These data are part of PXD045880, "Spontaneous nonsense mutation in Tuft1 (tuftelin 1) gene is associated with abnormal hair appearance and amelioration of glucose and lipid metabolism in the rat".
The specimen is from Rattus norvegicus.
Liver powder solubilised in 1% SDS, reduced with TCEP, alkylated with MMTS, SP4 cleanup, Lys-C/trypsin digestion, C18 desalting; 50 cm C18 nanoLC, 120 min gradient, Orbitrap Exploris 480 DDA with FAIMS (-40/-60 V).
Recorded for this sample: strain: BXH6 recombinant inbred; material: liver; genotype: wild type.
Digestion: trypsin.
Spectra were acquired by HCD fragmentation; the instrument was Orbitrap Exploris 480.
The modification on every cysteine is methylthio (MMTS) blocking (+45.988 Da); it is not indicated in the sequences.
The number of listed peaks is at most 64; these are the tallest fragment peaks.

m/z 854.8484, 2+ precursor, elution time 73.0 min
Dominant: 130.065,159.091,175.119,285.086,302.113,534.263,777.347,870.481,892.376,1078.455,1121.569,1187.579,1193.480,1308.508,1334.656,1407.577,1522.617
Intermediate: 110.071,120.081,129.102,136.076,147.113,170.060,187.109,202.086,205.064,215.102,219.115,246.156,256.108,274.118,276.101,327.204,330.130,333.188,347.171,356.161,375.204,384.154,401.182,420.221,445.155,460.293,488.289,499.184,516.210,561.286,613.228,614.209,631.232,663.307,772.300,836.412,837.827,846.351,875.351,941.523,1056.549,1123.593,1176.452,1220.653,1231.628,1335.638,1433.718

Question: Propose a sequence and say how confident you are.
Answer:
1. WDVDDWDNENSSAR (confidence 0.99)

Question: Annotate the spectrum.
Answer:
| m/z | ion |
|---|---|
| 159.091 | immonium W |
| 175.119 | y1 |
| 187.109 | int. DV-CO |
| 215.102 | int. DV |
| 246.156 | y2 |
| 274.118 | a2 |
| 302.113 | b2 |
| 330.130 | int. DVD |
| 333.188 | y3 |
| 401.182 | b3 |
| 420.221 | y4 |
| 445.155 | int. DVDD |
| 516.210 | b4 |
| 534.263 | y5 |
| 613.228 | b5-H2O |
| 631.232 | b5 |
| 663.307 | y6 |
| 777.347 | y7 |
| 875.351 | y8-NH3 |
| 892.376 | y8 |
| 1078.455 | y9 |
| 1176.452 | y10-NH3 |
| 1193.480 | y10 |
| 1308.508 | y11 |
| 1407.577 | y12 |
| 1522.617 | y13 |